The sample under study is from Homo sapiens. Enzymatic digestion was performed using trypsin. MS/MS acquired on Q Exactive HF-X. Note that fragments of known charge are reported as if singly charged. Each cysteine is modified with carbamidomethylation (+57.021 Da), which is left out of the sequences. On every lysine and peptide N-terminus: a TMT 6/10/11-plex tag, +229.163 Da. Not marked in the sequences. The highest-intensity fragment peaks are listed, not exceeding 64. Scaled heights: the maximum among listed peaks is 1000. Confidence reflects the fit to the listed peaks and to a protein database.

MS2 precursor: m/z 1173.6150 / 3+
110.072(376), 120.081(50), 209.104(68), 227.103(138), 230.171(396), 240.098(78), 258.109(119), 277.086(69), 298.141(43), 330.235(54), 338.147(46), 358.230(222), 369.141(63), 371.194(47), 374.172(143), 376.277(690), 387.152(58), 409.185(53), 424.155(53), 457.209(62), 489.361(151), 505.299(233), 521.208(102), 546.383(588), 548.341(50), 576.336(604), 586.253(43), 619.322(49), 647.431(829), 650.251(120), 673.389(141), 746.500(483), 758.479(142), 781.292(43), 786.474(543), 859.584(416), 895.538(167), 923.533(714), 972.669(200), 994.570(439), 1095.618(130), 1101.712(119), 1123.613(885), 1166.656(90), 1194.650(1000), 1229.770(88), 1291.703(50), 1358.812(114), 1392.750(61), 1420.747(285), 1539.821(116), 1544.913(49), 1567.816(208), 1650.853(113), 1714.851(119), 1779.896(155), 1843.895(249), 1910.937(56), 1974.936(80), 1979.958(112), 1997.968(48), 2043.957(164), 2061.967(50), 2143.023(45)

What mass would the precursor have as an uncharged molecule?
Using (m/z − 1.00728) × 3, the mass is 3517.823 Da.

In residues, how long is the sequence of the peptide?
27 amino acid residues.

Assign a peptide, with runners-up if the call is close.
QFAPIHAEAPEFM(ox)EMSVEQEILVTGIK
Chance of being right: 95%

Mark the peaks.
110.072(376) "imm H", 120.081(50) "imm F", 209.104(68) "internal-HA", 227.103(138) "internal-PE", 230.171(396) "intact tag", 240.098(78) "internal-EQ-H2O", 258.109(119) "internal-EQ", 277.086(69) "internal-M(ox)E", 298.141(43) "internal-EAP", 330.235(54) "a1", 338.147(46) "internal-HAE", 358.230(222) "b1", 369.141(63) "internal-EQE-H2O", 371.194(47) "internal-QEI", 374.172(143) "internal-PEF", 376.277(690) "y1", 387.152(58) "internal-EQE", 409.185(53) "internal-HAEA", 424.155(53) "internal-EFM(ox)", 457.209(62) "?", 489.361(151) "y2", 505.299(233) "b2", 521.208(102) "internal-PEFM(ox)", 546.383(588) "y3", 548.341(50) "a3", 576.336(604) "b3", 586.253(43) "?", 619.322(49) "internal-PIHAEA", 647.431(829) "y4", 650.251(120) "internal-PEFM(ox)E", 673.389(141) "b4", 746.500(483) "y5", 758.479(142) "a5", 781.292(43) "internal-PEFM(ox)EM", 786.474(543) "b5", 859.584(416) "y6", 895.538(167) "a6", 923.533(714) "b6", 972.669(200) "y7", 994.570(439) "b7", 1095.618(130) "a8", 1101.712(119) "y8", 1123.613(885) "b8", 1166.656(90) "a9", 1194.650(1000) "b9", 1229.770(88) "y9", 1291.703(50) "b10", 1358.812(114) "y10", 1392.750(61) "a11", 1420.747(285) "b11", 1539.821(116) "a12", 1544.913(49) "y12", 1567.816(208) "b12", 1650.853(113) "b13-CH4SO", 1714.851(119) "b13", 1779.896(155) "b14-CH4SO", 1843.895(249) "b14", 1910.937(56) "b15-CH4SO", 1974.936(80) "b15", 1979.958(112) "?", 1997.968(48) "b16-CH4SO", 2043.957(164) "b16-H2O", 2061.967(50) "b16", 2143.023(45) "b17-H2O"

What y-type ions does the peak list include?
y1, y2, y3, y4, y5, y6, y7, y8, y9, y10 and y12.

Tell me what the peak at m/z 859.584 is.
Ion y6 is the peak at m/z 859.584: the last 6 residues (LVTGIK), charge 1+.

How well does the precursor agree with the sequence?
The m/z calculates to 1173.6154, so the error is -0.3 ppm.